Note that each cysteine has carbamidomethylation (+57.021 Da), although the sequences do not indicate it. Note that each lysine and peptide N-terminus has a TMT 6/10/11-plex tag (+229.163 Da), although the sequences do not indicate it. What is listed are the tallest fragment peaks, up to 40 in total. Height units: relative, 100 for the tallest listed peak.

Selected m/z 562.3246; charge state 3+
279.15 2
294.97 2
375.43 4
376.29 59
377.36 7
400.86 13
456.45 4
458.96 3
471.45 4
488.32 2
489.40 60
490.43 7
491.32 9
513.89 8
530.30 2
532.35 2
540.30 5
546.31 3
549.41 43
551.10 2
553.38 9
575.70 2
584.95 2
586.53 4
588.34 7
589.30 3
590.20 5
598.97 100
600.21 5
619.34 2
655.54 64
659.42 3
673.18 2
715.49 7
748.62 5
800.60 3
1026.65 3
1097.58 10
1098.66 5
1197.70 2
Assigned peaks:
294.97,y(3)++
376.29,y(1)
456.45,b(5)++
471.45,y(2)-H2O
489.40,y(2)
513.89,b(6)++
540.30,b(7)-H2O++
549.41,b(7)++
588.34,y(3)
589.30,y(3) M+1
619.34,b(3)
655.54,b(9)++
659.42,y(4)
748.62,b(4)
1026.65,b(6)
1097.58,b(7)
1098.66,b(7) M+1
Best candidate: FLEEYDAVLK (confidence 0.99)
Modified residues: only the fixed ones
Calculated monoisotopic mass: 1683.9489 Da
Error: +1.8 ppm
Cleavages seen: 7 of 9
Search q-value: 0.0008
Source protein: Zinc transporter ZIP10 (SLC39A10, Q9ULF5)
Measured neutral mass: 1683.952 Da

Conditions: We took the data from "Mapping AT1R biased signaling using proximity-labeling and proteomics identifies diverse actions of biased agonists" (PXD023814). Species: Homo sapiens. The sample: material: cells (streptavidin-enriched proximity-labeled proteins); genotype: doxycycline-inducible AT1R-APEX overexpression; extract: biotin-streptavidin enrichment; method: TMT multiplexed labeling, Orbitrap. Cleavage enzyme: trypsin. Fragmentation | CID. Fragment masses are of low resolution, good to about 0.5 m/z.